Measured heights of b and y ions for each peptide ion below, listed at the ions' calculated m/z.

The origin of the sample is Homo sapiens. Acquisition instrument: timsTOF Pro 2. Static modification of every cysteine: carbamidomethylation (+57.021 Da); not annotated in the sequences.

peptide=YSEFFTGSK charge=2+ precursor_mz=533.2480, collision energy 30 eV
```
1. 234.145/89.8 [y2]
2. 291.166/72.3 [y3]
3. 392.214/79.7 [y4]
4. 527.214/44.6 [b4]
5. 539.282/100.0 [y5]
6. 686.351/89.2 [y6]
7. 815.393/69.6 [y7]
8. 902.425/61.5 [y8]
```

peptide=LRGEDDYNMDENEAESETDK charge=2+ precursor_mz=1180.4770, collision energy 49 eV
```
1. 262.140/85.6 [y2]
2. 363.187/56.7 [y3]
3. 456.257/8.1 [b4]
4. 571.283/48.7 [b5]
5. 579.262/94.6 [y5]
6. 686.310/100.0 [b6]
7. 1094.457/36.9 [b9]
```

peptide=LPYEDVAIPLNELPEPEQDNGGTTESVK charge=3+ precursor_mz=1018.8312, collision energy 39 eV
```
1. 333.213/94.2 [y3]
2. 681.313/76.1 [y13++]
3. 717.345/52.2 [b6]
4. 788.383/64.5 [b7]
5. 794.360/100.0 [y15++]
6. 850.902/89.8 [y16++]
7. 901.467/68.1 [b8]
8. 1077.513/65.9 [y20++]
9. 1111.603/38.4 [b10]
10. 1134.056/80.4 [y21++]
11. 1135.523/45.7 [y11]
12. 1225.646/62.3 [b11]
13. 1264.565/45.7 [y12]
14. 1361.618/81.2 [y13]
15. 1467.773/8.0 [b13]
16. 1587.713/29.7 [y15]
```